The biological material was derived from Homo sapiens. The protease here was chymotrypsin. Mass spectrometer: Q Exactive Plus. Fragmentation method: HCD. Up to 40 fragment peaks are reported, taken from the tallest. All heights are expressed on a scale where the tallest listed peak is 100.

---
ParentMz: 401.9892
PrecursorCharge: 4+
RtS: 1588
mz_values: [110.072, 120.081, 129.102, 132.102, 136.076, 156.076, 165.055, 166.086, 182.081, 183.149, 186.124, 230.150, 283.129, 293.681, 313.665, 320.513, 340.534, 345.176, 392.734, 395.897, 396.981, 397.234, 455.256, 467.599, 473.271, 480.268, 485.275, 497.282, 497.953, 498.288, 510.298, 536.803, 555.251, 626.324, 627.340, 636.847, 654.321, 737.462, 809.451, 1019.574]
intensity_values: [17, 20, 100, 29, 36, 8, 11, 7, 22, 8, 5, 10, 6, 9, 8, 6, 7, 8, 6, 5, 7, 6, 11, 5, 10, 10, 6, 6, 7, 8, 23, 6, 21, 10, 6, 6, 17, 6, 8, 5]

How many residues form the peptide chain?
The peptide has 13 residues.

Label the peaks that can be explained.
y1 182.08, y2 283.13, y6 809.45, y8(2+) 510.30, y8(3+) 340.53, y11(3+) 455.26, y12(3+) 497.95, b5(2+) 293.68, internal TKD 345.18, internal KTKD 473.27, internal PIIREK 737.46, immonium Y 136.08, y12(3+) M+1 498.29

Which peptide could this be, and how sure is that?
1. IKTKDPIIREKTY (99%)

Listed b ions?
b5.